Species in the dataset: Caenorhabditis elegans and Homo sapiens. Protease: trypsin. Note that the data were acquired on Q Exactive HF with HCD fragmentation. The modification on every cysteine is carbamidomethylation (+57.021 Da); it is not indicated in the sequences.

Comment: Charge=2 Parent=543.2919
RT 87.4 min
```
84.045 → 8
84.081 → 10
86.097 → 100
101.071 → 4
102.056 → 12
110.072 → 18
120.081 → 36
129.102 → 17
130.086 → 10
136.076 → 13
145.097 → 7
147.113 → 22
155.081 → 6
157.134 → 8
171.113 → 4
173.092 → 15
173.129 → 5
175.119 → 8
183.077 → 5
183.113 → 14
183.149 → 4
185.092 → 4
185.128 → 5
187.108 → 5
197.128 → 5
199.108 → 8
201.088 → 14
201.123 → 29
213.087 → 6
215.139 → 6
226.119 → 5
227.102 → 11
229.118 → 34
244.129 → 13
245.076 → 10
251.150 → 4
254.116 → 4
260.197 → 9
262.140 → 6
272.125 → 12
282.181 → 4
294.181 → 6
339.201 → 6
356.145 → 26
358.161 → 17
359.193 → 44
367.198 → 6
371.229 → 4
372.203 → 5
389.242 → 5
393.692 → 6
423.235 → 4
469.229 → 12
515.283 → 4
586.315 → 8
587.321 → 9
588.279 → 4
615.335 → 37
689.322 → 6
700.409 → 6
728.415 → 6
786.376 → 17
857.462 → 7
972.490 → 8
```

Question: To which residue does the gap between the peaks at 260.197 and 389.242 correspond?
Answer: The two peaks differ by 129.045; this matches glutamate (E), residue mass 129.043.

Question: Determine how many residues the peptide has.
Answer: 9 residues long.

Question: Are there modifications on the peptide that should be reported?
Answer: No.

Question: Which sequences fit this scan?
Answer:
#1 LDELPEELK: 0.99

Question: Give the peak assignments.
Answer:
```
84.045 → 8 [immonium E-H2O]
84.081 → 10 [immonium K-NH3]
86.097 → 100 [immonium L/I]
101.071 → 4 [unassigned]
102.056 → 12 [immonium E]
110.072 → 18 [unassigned]
120.081 → 36 [unassigned]
129.102 → 17 [y1-H2O]
130.086 → 10 [y1-NH3]
136.076 → 13 [unassigned]
145.097 → 7 [unassigned]
147.113 → 22 [y1]
155.081 → 6 [unassigned]
157.134 → 8 [unassigned]
171.113 → 4 [unassigned]
173.092 → 15 [unassigned]
173.129 → 5 [unassigned]
175.119 → 8 [unassigned]
183.077 → 5 [unassigned]
183.113 → 14 [unassigned]
183.149 → 4 [unassigned]
185.092 → 4 [unassigned]
185.128 → 5 [unassigned]
187.108 → 5 [unassigned]
197.128 → 5 [unassigned]
199.108 → 8 [unassigned]
201.088 → 14 [unassigned]
201.123 → 29 [a2]
213.087 → 6 [unassigned]
215.139 → 6 [unassigned]
226.119 → 5 [unassigned]
227.102 → 11 [unassigned]
229.118 → 34 [b2]
244.129 → 13 [unassigned]
245.076 → 10 [unassigned]
251.150 → 4 [unassigned]
254.116 → 4 [unassigned]
260.197 → 9 [y2]
262.140 → 6 [unassigned]
272.125 → 12 [unassigned]
282.181 → 4 [unassigned]
294.181 → 6 [unassigned]
339.201 → 6 [unassigned]
356.145 → 26 [internal PEE]
358.161 → 17 [b3]
359.193 → 44 [unassigned]
367.198 → 6 [unassigned]
371.229 → 4 [y3-H2O]
372.203 → 5 [unassigned]
389.242 → 5 [y3]
393.692 → 6 [unassigned]
423.235 → 4 [unassigned]
469.229 → 12 [internal ELPE]
515.283 → 4 [unassigned]
586.315 → 8 [unassigned]
587.321 → 9 [unassigned]
588.279 → 4 [unassigned]
615.335 → 37 [y5]
689.322 → 6 [unassigned]
700.409 → 6 [unassigned]
728.415 → 6 [y6]
786.376 → 17 [unassigned]
857.462 → 7 [y7]
972.490 → 8 [y8]
```

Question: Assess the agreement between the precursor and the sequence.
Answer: Calculation gives m/z 543.2899, hence an error of +3.7 ppm.

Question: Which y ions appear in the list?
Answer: y1, y2, y3, y5, y6, y7 and y8.

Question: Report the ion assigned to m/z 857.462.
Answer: The annotation at m/z 857.462 is y7, which stands for the last 7 residues (ELPEELK), charge 1+.

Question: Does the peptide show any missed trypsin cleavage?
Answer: No missed sites.